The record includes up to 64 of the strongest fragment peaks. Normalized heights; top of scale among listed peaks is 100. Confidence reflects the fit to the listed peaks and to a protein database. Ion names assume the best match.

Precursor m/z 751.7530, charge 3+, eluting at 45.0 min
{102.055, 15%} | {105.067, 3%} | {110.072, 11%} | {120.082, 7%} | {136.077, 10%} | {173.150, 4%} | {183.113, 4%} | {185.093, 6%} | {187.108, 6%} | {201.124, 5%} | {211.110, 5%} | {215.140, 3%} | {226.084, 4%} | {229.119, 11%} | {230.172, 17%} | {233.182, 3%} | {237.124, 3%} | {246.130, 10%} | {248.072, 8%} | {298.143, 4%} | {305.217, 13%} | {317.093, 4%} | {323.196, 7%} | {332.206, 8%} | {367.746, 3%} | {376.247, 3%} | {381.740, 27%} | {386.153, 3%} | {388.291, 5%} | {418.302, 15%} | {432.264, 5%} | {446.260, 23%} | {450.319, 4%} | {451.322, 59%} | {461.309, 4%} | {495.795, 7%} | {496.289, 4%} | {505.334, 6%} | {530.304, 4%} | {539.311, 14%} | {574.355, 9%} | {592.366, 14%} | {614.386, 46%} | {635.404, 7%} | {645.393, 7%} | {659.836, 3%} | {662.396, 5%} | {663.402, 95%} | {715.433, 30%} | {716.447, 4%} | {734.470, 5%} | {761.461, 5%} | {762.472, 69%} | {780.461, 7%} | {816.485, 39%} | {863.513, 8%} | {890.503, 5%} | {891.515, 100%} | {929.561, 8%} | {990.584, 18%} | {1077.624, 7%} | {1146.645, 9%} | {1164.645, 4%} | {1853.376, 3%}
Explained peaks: 451.32 (y1), 614.39 (y2), 715.43 (y3), 816.49 (y4), 929.56 (y5), 418.30 (b1), 505.33 (b2), 592.37 (b3), 663.40 (b4), 762.47 (b5), 891.52 (b6), 990.58 (b7), 1077.62 (b8), 1164.65 (b9), 574.36 (b3-H2O), 645.39 (b4-H2O), 1146.65 (b9-H2O), 635.40 (a4), 187.11 (internal VS), 201.12 (internal VE-CO), 211.11 (internal VE-H2O), 215.14 (internal IT), 229.12 (internal VE), 248.07 (internal SC[Carbamidomethyl]), 102.06 (immonium E), 136.08 (immonium Y), 305.22 (whole tag)
Hits:
  [TMTpro]-LSSAVEVSSC[Carbamidomethyl]ITTYK[TMTpro] (prob. 0.99)
Mods: a TMTpro tag on the N-terminus, carbamidomethylation on C10 and a TMTpro tag on K15
Precursor error: +6.8 ppm
Bonds covered: 14 of 14
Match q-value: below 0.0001
Source protein: Disks large-associated protein 1 (Dlgap1, Q9D415)
Location: 541-555
Organism: Mus musculus

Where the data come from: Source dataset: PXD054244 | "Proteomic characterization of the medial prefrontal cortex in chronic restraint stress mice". The sample is from Mus musculus. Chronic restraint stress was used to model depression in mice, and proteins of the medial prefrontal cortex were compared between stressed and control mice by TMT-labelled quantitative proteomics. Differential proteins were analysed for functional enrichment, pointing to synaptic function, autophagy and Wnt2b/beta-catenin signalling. Conditions of this sample: material: medial prefrontal cortex. Protease: trypsin. Spectrometer: Orbitrap Fusion Lumos.